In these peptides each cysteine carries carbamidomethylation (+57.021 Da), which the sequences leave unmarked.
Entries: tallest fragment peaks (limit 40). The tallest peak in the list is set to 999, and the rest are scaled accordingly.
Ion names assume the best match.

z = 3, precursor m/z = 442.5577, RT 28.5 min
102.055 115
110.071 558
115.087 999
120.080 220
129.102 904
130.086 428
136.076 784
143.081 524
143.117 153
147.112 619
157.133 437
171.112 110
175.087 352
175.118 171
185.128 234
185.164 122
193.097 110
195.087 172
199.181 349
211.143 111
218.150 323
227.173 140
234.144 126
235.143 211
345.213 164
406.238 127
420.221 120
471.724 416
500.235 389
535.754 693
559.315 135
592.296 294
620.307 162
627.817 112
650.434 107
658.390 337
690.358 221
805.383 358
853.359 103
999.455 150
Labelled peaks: y1+ +K at 147.112 | y2+ +A at 218.150 | y3+ +W[Oxidation] at 420.221 | y6+ +GNV at 690.358 | y7+ +D at 805.383 | y8++ +H at 471.724 | y9+ +G at 999.455 | y9++ at 500.235 | y10++ +A at 535.754 | y11++ +I at 592.296 | y12++ +A at 627.817 | b2+ +AA at 143.081 | y1-H2O+ at 129.102 | y1-NH3+ at 130.086 | a2+ at 115.087 | int. AI-CO at 157.133 | int. AI at 185.128 | int. GH at 195.087 | imm H at 110.071
Putative peptide: AAIAGHDGNVW[Oxidation]AK [moderate, 75%] or another sequence or form [very low, 25%]
Neutral mass: 1324.651 Da

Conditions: Species sampled: Nasonia vitripennis. Digest: trypsin. The experiment used Q Exactive HF as its mass spectrometer.